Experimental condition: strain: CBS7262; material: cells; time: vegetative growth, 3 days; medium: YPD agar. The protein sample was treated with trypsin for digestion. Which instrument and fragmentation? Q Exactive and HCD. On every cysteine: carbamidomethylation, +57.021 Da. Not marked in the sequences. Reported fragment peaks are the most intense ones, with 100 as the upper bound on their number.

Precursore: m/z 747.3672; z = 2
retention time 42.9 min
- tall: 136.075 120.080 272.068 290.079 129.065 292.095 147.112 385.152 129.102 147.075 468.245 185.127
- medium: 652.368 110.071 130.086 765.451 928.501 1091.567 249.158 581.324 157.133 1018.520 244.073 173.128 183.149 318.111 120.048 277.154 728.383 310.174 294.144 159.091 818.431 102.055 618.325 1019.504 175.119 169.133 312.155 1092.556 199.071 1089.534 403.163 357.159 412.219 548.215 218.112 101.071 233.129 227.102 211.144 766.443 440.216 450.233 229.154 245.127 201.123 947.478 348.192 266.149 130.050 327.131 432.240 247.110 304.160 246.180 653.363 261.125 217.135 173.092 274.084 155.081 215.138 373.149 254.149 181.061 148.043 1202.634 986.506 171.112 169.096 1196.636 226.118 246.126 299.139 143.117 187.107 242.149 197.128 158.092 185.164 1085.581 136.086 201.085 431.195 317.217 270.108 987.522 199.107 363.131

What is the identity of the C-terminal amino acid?
K (lysine).

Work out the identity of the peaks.
a1+ (102.055), y1-H2O+ (129.102), y1-NH3+ (130.086), imm. Y (136.075), y1+ (147.112), int AIG (242.149), b2-H2O+ (272.068), b2+ (290.079), y2+ (310.174), int YLA (348.192), b3-H2O+ (385.152), b3+ (403.163), int LYY (440.216), y4-H2O+ (450.233), y4+ (468.245), b4-H2O+ (548.215), y5+ (581.324), y6+ (652.368), y7+ (765.451), y8+ (928.501), y9+ (1091.567)

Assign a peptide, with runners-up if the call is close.
ECLYYLAIGTYK (firm)